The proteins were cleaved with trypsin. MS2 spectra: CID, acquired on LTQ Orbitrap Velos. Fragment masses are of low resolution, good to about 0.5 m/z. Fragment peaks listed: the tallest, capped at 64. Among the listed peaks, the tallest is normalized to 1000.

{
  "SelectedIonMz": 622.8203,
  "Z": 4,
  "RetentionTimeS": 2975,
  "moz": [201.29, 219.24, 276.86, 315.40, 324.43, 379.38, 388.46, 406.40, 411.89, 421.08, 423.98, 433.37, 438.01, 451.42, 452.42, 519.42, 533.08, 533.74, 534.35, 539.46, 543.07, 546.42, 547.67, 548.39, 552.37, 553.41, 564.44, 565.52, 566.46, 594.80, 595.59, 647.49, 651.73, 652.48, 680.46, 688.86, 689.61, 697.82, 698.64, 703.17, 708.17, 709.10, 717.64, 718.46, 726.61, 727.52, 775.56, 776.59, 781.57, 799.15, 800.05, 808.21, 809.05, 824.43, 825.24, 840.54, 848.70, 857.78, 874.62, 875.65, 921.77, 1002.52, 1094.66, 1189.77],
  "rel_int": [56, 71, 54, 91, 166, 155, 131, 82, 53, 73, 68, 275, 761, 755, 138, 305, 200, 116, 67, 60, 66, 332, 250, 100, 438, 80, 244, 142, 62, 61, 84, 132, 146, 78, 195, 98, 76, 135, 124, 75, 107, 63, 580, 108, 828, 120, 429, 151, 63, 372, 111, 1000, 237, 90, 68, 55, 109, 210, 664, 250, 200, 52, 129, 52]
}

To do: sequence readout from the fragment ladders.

Precursor neutral mass is 2487.252 Da (m/z 622.8203, charge state 4+).

In the y series, reading runs from the C-terminus and begins at water plus a proton (19.018):
y1 451.42: +432.40 = K(+304.21)
y2 552.37: +100.95 = T
y3 680.46: +128.09 = Q
y4 840.54: +160.08 = C(+57.02)
Taking the last y ion from MH+ leaves 1647.72 = a gap (residues unknown)

Here is the b series, read from the N-terminus and starting from a proton (1.007):
b1 433.37: +432.36 = Q with the terminal +304.21
b2 546.42: +113.05 = L/I
b3 647.49: +101.07 = T
b4 775.56: +128.07 = Q
b5 874.62: +99.06 = V
b7 1094.66: +220.04 = a gap (could be G + Y, in either order)

Joining the ladders at b 1094.66 and y 840.54: 554.07 = a gap (residues unknown)

Putting the steps together: (+304.21)-QLTQV{220.04}{554.07}C(+57.02)QTK(+304.21). This is not a full sequence. Mass does not tell L from I, so L stands for either.

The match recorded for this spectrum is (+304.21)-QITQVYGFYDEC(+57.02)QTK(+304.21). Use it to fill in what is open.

- YG: calculated 220.085, observed 220.04
- FYDE: calculated 554.201, observed 554.07
The peptide's calculated mass is 2487.257 Da.

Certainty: secure, 99%
Assigned peaks: 276.86 y2(2+) | 324.43 b3(2+) | 388.46 b4(2+) | 433.37 b1 | 438.01 b5(2+) | 451.42 y1 | 452.42 y1 isotope | 519.42 b6(2+) | 534.35 y2-H2O | 543.07 y6(2+) | 546.42 b2 | 552.37 y2 | 553.41 y2 isotope | 647.49 b3 | 680.46 y3 | 688.86 y8-H2O(2+) | 697.82 y8(2+) | 703.17 b9(2+) | 717.64 y9-H2O(2+) | 726.61 y9(2+) | 775.56 b4 | 776.59 b4 isotope | 799.15 y10-H2O(2+) | 808.21 y10(2+) | 840.54 y4 | 848.70 y11-H2O(2+) | 857.78 y11(2+) | 874.62 b5 | 875.65 b5 isotope | 921.77 y12(2+) | 1094.66 b7